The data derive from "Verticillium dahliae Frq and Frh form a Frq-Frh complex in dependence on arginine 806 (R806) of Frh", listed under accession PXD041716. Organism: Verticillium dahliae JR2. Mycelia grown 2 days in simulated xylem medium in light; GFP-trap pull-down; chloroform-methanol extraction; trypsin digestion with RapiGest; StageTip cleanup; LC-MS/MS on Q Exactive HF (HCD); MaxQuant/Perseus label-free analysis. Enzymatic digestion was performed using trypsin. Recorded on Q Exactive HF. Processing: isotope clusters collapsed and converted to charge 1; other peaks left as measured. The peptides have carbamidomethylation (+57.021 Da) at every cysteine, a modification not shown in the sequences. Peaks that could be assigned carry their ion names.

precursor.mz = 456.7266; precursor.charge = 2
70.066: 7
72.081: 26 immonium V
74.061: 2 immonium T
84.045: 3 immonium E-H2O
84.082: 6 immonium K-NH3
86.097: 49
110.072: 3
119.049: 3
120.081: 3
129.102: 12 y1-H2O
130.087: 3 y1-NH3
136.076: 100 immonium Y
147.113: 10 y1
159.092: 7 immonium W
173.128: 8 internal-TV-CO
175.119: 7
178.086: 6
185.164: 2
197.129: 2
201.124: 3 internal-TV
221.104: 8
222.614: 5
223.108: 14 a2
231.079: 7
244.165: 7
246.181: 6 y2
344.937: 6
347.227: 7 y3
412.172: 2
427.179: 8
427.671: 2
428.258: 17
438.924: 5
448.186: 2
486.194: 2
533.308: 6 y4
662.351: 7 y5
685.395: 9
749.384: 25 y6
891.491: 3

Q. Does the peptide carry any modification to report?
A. Modifications to report: none.

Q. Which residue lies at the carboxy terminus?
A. K, that is, lysine.

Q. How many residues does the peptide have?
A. 7 amino acid residues.

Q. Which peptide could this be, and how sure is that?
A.
1) YSEWTVK (99%)

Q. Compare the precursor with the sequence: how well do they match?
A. Calc. m/z 456.7267, error -0.3 ppm.

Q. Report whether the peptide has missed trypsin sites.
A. Missed cleavages: none.

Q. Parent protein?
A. Glutamate synthase [NADH] (VDGE_06784, A0A444S7W0), residues 636 to 642 (not unique: other genes encoding it, 1).